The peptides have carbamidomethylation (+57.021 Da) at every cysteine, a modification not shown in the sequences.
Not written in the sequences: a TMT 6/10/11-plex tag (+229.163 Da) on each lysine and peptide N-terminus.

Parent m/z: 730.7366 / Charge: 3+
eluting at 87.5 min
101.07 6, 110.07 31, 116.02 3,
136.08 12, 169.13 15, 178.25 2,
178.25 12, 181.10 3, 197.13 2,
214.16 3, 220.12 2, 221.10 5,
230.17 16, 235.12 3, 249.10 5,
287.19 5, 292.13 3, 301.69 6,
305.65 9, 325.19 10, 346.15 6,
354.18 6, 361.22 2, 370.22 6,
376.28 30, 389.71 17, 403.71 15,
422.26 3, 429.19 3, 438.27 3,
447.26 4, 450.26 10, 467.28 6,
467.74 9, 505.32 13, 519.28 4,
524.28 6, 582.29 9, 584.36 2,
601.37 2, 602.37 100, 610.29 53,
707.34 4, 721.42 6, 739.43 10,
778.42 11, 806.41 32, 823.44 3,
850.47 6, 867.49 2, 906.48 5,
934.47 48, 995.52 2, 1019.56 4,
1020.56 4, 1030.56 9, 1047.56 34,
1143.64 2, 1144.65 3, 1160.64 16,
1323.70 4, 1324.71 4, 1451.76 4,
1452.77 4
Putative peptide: GYCPVQLIYQHPEK
Confidence: 99%
Other candidates: none in contention
Modifications: only the fixed ones
Elemental formula: C95[13C]8H158N22[15N]2O26S
Mass error: +7.8 ppm
Matched intensity: 81%
Bond coverage: 13 of 13
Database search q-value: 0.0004
Neutral mass: 2189.188 Da
Assigned peaks: [(376.28, "y1"), (505.32, "y2"), (602.37, "y3"), (301.69, "y3++"), (739.43, "y4"), (370.22, "y4++"), (867.49, "y5"), (1030.56, "y6"), (1143.64, "y7"), (287.19, "b1"), (450.26, "b2"), (610.29, "b3"), (707.34, "b4"), (806.41, "b5"), (934.47, "b6"), (1047.56, "b7"), (1160.64, "b8"), (1323.70, "b9"), (1451.76, "b10"), (584.36, "y3-H2O"), (721.42, "y4-H2O"), (361.22, "y4-H2O++"), (850.47, "y5-NH3"), (422.26, "a2"), (582.29, "a3"), (778.42, "a5"), (906.48, "a6"), (1019.56, "a7"), (169.13, "PV-CO internal"), (197.13, "PV internal"), (235.12, "HP internal"), (292.13, "YQ internal"), (325.19, "PVQ internal"), (429.19, "YQH internal"), (438.27, "PVQL internal"), (101.07, "imm(Q)"), (110.07, "imm(H)"), (136.08, "imm(Y)"), (230.17, "cleaved tag"), (1020.56, "a7 isotope"), (1324.71, "b9 isotope"), (1452.77, "b10 isotope")]

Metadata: organism=Desulfitobacterium hafniense DCB-2. Digestion was done with trypsin. Peptides were fragmented with HCD and the spectra were recorded on Orbitrap Fusion Lumos.